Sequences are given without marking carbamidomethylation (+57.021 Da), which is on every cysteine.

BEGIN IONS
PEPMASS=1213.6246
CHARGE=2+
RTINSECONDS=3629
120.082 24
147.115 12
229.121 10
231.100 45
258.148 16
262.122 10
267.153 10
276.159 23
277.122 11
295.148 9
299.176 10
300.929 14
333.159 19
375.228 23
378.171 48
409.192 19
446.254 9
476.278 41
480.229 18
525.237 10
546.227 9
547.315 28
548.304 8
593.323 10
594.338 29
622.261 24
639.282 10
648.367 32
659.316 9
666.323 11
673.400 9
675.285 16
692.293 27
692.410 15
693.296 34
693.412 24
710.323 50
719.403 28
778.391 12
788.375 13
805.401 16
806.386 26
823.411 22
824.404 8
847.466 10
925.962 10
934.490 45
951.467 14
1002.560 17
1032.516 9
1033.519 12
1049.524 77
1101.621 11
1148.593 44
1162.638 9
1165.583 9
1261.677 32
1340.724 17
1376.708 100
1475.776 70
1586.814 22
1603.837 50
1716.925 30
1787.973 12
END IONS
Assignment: TEFFNALQVDLVDSQATATVEK
Match confidence: 0.99
Mods: none; Calculated mass: 2425.2013 Da; Mass error: +13.7 ppm; Share of listed intensity explained: 79%; Backbone bonds with an ion: 20 of 21; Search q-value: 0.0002; Protein match: Oxidoreductase (RAK27_09915, A0AAW9K2N1); Location: 2-23; Protein's organism: Carnobacterium maltaromaticum; Neutral mass: 2425.235 Da
Marked peaks:
| m/z | ion |
|---|---|
| 120.082 | Imm-F |
| 147.115 | y1 |
| 229.121 | internal DL |
| 231.100 | b2 |
| 258.148 | y2-H2O |
| 262.122 | internal FN |
| 267.153 | internal FF-CO |
| 276.159 | y2 |
| 277.122 | internal EF |
| 295.148 | internal FF |
| 299.176 | internal NAL |
| 333.159 | internal FNA |
| 375.228 | y3 |
| 378.171 | b3 |
| 409.192 | internal FFN |
| 476.278 | y4 |
| 480.229 | internal FFNA |
| 525.237 | b4 |
| 547.315 | y5 |
| 622.261 | b5-NH3 |
| 639.282 | b5 |
| 648.367 | y6 |
| 693.296 | b6-NH3 |
| 710.323 | b6 |
| 719.403 | y7 |
| 805.401 | b7-H2O |
| 806.386 | b7-NH3 |
| 823.411 | b7 |
| 847.466 | y8 |
| 934.490 | y9 |
| 951.467 | b8 |
| 1033.519 | b9-NH3 |
| 1049.524 | y10 |
| 1148.593 | y11 |
| 1261.677 | y12 |
| 1376.708 | y13 |
| 1475.776 | y14 |
| 1586.814 | y15-NH3 |
| 1603.837 | y15 |
| 1716.925 | y16 |
| 1787.973 | y17 |

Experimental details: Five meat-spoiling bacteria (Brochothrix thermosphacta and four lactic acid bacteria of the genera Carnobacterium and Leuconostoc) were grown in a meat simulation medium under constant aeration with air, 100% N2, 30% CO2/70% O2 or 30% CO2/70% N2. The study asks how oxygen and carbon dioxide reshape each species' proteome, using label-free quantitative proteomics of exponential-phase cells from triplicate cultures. Sample details: material: bacterial cells; medium: meat simulation medium; time: exponential growth phase. Enzyme: trypsin. MS instrument: Q Exactive HF-X | fragmentation: HCD.